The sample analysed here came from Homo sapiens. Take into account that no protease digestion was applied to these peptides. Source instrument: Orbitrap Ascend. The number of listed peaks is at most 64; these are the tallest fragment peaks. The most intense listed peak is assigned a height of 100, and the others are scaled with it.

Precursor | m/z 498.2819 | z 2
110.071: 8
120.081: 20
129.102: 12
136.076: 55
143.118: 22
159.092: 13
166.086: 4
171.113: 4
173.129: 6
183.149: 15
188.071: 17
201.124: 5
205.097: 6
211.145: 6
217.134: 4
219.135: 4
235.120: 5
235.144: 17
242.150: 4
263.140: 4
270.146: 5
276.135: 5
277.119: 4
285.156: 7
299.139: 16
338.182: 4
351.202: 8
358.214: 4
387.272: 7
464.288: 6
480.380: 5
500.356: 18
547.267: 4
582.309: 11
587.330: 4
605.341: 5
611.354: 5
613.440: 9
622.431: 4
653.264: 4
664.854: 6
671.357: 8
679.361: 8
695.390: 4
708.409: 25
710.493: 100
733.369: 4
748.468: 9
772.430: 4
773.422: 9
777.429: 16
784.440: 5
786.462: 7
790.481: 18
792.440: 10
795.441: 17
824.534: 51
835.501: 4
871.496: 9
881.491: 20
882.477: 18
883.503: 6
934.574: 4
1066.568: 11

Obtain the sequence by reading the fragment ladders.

Since the precursor at m/z 498.2819 has charge 2+, its neutral mass is 994.549 Da.

From a start of water plus a proton (19.018), the y ions read from the C-terminal end:
y1 166.086: +147.068 = F
y3 351.202: +185.116 = maybe G + K; order not shown
y4 464.288: +113.086 = L/I
y5 611.354: +147.066 = F
y6 708.409: +97.055 = P
y7 795.441: +87.032 = S
y8 882.477: +87.036 = S
From the end of the y ladder to the whole peptide (MH+): 113.08 = L/I

Reading, N- to C-terminus: LSSPFL<185.116>F (unresolved stretches are given as masses). L stands for leucine or isoleucine, which have the same mass.

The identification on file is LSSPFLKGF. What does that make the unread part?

Gap 185.116 -> KG (185.116)
Calculated mass 994.549 Da; observed 994.549 Da.

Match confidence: near certain
Matched peaks: 166.086 (y1) | 351.202 (y3) | 464.288 (y4) | 611.354 (y5) | 708.409 (y6) | 795.441 (y7) | 882.477 (y8) | 201.124 (b2) | 205.097 (y2-H2O) | 777.429 (y7-H2O) | 270.146 (b3-H2O) | 173.129 (a2) | 120.081 (F immonium)